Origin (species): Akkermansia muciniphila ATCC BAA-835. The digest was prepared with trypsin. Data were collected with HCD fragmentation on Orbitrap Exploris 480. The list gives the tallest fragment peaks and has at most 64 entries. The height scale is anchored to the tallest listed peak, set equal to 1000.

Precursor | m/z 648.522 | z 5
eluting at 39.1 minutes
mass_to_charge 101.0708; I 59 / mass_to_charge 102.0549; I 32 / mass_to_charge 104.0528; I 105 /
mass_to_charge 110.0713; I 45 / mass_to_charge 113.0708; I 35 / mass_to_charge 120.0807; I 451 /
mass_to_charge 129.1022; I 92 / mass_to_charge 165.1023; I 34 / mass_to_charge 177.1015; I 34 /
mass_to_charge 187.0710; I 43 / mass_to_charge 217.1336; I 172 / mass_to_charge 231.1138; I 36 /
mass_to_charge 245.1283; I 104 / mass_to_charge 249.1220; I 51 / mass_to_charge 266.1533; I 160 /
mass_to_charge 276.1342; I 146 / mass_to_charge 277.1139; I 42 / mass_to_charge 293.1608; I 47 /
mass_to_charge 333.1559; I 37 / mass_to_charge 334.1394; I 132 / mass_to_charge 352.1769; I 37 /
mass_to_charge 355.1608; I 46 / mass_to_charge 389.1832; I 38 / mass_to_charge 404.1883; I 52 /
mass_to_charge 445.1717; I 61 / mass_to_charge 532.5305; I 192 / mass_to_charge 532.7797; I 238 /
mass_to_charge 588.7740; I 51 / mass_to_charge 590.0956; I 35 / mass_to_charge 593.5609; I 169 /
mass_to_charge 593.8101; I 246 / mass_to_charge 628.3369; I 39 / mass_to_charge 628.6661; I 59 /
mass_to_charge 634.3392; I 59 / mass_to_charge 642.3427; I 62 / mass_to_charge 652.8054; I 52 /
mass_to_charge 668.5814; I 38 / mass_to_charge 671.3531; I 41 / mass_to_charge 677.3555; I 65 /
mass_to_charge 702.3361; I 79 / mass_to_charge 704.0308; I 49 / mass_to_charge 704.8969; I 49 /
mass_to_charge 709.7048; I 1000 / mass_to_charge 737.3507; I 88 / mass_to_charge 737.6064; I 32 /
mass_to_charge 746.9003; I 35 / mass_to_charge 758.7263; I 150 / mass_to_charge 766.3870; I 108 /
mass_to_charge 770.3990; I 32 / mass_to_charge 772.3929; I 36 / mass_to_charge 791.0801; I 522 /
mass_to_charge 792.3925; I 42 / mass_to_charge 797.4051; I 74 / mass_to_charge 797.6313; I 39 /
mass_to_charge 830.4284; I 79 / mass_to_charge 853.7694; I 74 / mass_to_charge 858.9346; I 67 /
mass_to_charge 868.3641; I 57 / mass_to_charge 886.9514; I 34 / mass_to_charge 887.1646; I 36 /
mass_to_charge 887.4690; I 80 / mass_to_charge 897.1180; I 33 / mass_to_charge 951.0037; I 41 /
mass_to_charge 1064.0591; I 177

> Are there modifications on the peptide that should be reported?
No modifications to list.

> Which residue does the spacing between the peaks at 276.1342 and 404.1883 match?
The residue matching the gap of 128.0541 is glutamine (Q), residue mass 128.0586.

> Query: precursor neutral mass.
In daltons, 3237.574, from (m/z − 1.00728) × 5.

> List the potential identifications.
AGFQFEGMPFPEQLKKVQAAMAEGDERAR [0.99]

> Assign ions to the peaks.
y(4)^2+ 266.1533 | y(6)^2+ 352.1769 | y(11)^2+ 588.7740 | y(12)^2+ 652.8054 | y(13)^2+ 702.3361 | y(14)^2+ 766.3870 | y(15)^2+ 830.4284 | y(17)^2+ 951.0037 | y(17)^3+ 634.3392 | y(18)^3+ 677.3555 | y(19)^2+ 1064.0591 | y(19)^3+ 709.7048 | y(20)^3+ 758.7263 | y(21)^3+ 791.0801 | y(23)^3+ 853.7694 | b(3) 276.1342 | b(4) 404.1883 | b(8) 868.3641 | a(2) 101.0708 | int EG 187.0710 | int PF-28 217.1336 | int PF 245.1283 | int GFQ 333.1559 | int FEG 334.1394 | int PEQ 355.1608 | imm. E 102.0549 | imm. M 104.0528 | imm. F 120.0807

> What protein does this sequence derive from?
ROK family protein (Amuc_0590, B2UPF0), residues 349 to 377.

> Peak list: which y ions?
y4, y6, y11, y12, y13, y14, y15, y17, y18, y19, y20, y21 and y23.

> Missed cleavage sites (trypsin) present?
3 missed: after K15, K16 and R27.

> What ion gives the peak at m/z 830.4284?
mz=830.4284; ion=y(15)^2+; description=the last 15 residues (KKVQAAMAEGDERAR), charge 2+